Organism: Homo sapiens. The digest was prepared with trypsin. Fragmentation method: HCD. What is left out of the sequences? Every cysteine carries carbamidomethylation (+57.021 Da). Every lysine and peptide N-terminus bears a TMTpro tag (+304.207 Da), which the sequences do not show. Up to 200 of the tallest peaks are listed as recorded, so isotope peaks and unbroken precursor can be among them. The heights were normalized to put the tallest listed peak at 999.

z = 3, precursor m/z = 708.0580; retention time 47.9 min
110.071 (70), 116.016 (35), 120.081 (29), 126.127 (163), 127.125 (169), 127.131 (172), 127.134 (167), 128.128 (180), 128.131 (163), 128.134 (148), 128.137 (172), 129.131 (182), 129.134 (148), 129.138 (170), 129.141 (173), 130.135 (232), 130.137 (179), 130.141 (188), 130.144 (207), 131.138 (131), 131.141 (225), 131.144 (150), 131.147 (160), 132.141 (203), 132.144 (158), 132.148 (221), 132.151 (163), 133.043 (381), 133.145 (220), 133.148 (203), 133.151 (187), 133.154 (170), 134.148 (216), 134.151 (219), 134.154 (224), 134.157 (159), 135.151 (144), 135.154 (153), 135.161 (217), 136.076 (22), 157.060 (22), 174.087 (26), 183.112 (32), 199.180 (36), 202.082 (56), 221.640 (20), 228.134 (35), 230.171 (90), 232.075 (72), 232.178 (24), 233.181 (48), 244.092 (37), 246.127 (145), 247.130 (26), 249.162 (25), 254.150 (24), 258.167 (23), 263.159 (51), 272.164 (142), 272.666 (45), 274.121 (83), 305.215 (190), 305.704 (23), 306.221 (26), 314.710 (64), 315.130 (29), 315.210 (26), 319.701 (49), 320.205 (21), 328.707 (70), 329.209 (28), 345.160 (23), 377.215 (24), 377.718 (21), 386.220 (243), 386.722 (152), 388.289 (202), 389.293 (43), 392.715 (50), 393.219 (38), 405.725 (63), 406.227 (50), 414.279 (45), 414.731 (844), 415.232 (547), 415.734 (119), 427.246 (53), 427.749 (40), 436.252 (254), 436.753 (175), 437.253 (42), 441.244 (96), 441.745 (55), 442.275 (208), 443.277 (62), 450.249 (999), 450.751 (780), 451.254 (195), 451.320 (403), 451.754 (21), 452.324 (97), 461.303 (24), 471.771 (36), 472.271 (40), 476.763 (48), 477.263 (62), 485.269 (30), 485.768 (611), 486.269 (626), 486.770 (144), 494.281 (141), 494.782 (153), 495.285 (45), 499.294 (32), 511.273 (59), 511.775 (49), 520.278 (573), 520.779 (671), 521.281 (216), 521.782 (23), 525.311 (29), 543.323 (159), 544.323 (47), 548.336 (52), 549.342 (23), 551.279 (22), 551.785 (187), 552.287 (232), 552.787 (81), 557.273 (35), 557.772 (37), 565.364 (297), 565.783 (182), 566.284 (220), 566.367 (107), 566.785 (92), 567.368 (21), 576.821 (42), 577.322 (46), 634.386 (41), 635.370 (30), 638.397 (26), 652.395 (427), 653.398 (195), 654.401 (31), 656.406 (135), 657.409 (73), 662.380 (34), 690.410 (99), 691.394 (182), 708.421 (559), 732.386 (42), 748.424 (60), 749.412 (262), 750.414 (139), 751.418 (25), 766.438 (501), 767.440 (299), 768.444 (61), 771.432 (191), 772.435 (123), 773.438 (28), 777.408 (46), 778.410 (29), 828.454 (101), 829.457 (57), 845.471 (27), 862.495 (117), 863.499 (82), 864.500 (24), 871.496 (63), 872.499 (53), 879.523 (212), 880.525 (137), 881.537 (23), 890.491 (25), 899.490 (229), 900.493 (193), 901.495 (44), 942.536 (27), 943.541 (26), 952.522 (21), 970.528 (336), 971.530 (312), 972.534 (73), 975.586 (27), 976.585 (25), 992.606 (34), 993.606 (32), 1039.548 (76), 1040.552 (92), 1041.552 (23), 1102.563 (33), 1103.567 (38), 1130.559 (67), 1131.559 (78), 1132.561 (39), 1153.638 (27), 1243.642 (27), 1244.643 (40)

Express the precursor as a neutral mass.
From (m/z − 1.00728) × 3 we get 2121.152 Da.

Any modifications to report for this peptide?
No, none.

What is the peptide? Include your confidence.
- HTLDGAACLLNSNK (confident, 99%)

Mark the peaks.
H immonium = 110.071, reporter = 126.127, reporter = 127.125, reporter = 127.131, reporter = 127.134, reporter = 128.128, reporter = 128.131, reporter = 128.134, reporter = 128.137, reporter = 129.131, reporter = 129.134, reporter = 129.138, reporter = 129.141, reporter = 130.135, reporter = 130.137, reporter = 130.141, reporter = 130.144, reporter = 131.138, reporter = 131.141, reporter = 131.144, reporter = 131.147, reporter = 132.141, reporter = 132.144, reporter = 132.148, reporter = 132.151, C(cam) immonium = 133.043, reporter = 133.145, reporter = 133.148, reporter = 133.151, reporter = 133.154, reporter = 134.148, reporter = 134.151, reporter = 134.154, reporter = 134.157, reporter = 135.151, reporter = 135.154, reporter = 135.161, int NS-CO = 174.087, int NS = 202.082, b1(2+) = 221.640, int LN = 228.134, int AC = 232.075, int DGA = 244.092, int CL-CO = 246.127, int CL-CO iso1 = 247.130, b2-H2O(2+) = 263.159, b2(2+) = 272.164, b2(2+) iso1 = 272.666, int CL = 274.121, intact tag = 305.215, intact tag iso1 = 306.221, int DGAA = 315.130, b3-H2O(2+) = 319.701, b3-H2O(2+) iso1 = 320.205, b3(2+) = 328.707, b3(2+) iso1 = 329.209, int ACL = 345.160, b4-H2O(2+) = 377.215, b4-H2O(2+) iso1 = 377.718, b4(2+) = 386.220, b4(2+) iso1 = 386.722, b5-H2O(2+) = 405.725, b5-H2O(2+) iso1 = 406.227, a1 = 414.279, b5(2+) = 414.731, b5(2+) iso1 = 415.232, b5(2+) iso2 = 415.734, b6-H2O(2+) = 441.244, b6-H2O(2+) iso1 = 441.745, b1 = 442.275, b1 iso1 = 443.277, b6(2+) = 450.249, b6(2+) iso1 = 450.751, b6(2+) iso2 = 451.254, y1 = 451.320, b6(2+) iso3 = 451.754, y1 iso1 = 452.324, b7-H2O(2+) = 476.763, b7(2+) = 485.768, b7(2+) iso1 = 486.269, b7(2+) iso2 = 486.770, b2-H2O = 525.311, b2 = 543.323, b2 iso1 = 544.323, y2-NH3 = 548.336, y2-NH3 iso1 = 549.342, y2 = 565.364, b8(2+) = 565.783, b8(2+) iso1 = 566.284, y2 iso1 = 566.367, b8(2+) iso2 = 566.785, y2 iso2 = 567.368, y7(2+) = 576.821, y7(2+) iso1 = 577.322, y3-H2O = 634.386, y3-NH3 = 635.370, b3-H2O = 638.397, y3 = 652.395, y3 iso1 = 653.398, y3 iso2 = 654.401, b3 = 656.406, b3 iso1 = 657.409, y4-H2O = 748.424, y4-NH3 = 749.412, y4-NH3 iso1 = 750.414, y4-NH3 iso2 = 751.418, y4 = 766.438, y4 iso1 = 767.440, y4 iso2 = 768.444, b4 = 771.432, b4 iso1 = 772.435, b4 iso2 = 773.438, b5 = 828.454, b5 iso1 = 829.457, y5-NH3 = 862.495, y5-NH3 iso1 = 863.499, y5-NH3 iso2 = 864.500, a6 = 871.496, a6 iso1 = 872.499, y5 = 879.523, y5 iso1 = 880.525, b6 = 899.490, b6 iso1 = 900.493, b6 iso2 = 901.495, a7 = 942.536, a7 iso1 = 943.541, b7-H2O = 952.522, b7 = 970.528, b7 iso1 = 971.530, b7 iso2 = 972.534, y6-NH3 = 975.586, y6-NH3 iso1 = 976.585, y6 = 992.606, y6 iso1 = 993.606, a8 = 1102.563, a8 iso1 = 1103.567, b8 = 1130.559, b8 iso1 = 1131.559, b8 iso2 = 1132.561, b9 = 1243.642, b9 iso1 = 1244.643

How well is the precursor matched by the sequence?
Calc. m/z 708.0572, error +1.1 ppm.

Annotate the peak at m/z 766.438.
m/z: 766.438 | Ion: y4 | Description: the last 4 residues (NSNK), charge 1+

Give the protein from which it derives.
MOB-like protein phocein (MOB4, Q9Y3A3), residues 127 to 140.

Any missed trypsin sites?
There are none.